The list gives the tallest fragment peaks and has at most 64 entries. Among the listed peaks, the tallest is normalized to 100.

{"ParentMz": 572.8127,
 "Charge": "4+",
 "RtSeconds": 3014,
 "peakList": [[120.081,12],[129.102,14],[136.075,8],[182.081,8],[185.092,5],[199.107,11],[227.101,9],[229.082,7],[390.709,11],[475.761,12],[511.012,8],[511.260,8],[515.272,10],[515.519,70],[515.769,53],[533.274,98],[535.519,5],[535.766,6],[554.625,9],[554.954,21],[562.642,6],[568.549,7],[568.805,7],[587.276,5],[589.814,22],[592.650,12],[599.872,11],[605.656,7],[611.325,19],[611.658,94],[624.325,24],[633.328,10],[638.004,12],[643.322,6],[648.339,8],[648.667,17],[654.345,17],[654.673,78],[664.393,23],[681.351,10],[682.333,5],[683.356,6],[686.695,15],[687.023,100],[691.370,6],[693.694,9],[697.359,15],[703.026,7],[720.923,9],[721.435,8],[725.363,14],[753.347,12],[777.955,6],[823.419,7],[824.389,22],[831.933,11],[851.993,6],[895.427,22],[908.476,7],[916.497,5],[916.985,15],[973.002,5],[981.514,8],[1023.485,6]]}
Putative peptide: KAEEEFNIEKGRLVQTQRL, probable
Precursor error: -2.9 ppm; Bond coverage: 3 of 18; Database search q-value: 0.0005; Precursor neutral mass: 2287.222 Da; Residues whose order the peaks leave open: K1-F6, N7-I8, K10-L19
Fragment matches: y10++ = 599.872, y11++ = 664.393, y13++ = 777.955, immonium F = 120.081

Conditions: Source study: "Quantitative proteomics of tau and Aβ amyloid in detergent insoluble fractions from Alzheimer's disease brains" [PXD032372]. The sample is from Homo sapiens. Conditions of this sample: material: frontal cortex; clinical group: Alzheimer's disease. Protein cleavage by Lys-N. MS instrument: Orbitrap Eclipse | fragmentation: HCD.